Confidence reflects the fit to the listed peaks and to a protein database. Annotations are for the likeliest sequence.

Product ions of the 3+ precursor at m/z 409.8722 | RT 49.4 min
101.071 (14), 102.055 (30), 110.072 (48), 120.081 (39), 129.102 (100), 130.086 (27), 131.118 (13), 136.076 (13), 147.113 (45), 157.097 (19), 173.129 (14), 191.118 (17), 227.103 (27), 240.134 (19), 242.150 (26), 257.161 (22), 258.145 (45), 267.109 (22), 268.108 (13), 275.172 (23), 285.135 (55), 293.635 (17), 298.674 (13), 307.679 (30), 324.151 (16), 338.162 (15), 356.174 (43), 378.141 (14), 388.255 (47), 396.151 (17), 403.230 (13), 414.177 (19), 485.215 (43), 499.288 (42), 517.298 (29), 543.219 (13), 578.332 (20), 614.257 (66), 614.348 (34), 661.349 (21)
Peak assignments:
147.11,y1
275.17,y2
388.26,y3
517.30,y4
614.35,y5
307.68,y5²⁺
356.17,b3
485.22,b4
614.26,b5
129.10,y1-H2O
130.09,y1-NH3
257.16,y2-H2O
258.15,y2-NH3
499.29,y4-H2O
298.67,y5-H2O²⁺
338.16,b3-H2O
191.12,a2
227.10,int(Q[+0.9840]P)
242.15,int(LQ)
267.11,int(HE)
285.14,int(FH)
378.14,int(HEQ[+0.9840]-H2O)
396.15,int(HEQ[+0.9840])
414.18,int(FHE)
543.22,int(FHEQ[+0.9840])
101.07,Q immonium
102.06,E immonium
110.07,H immonium
120.08,F immonium
Peptide: AFHEQ[+0.9840]PELQK, confident, 99%
Modifications: deamidation on Q5
Chemical formula: C55H82N14O18
Calculated mass: 1226.5932 Da
Precursor mass error: +1.3 ppm
Matched intensity: 85%

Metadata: Taxonomy: Homo sapiens. Sample details: material: stimulated saliva; extract: LysC and trypsin digest; method: nano-LC C18 reversed phase, Q Exactive HF, top12 DDA HCD. These are HCD spectra.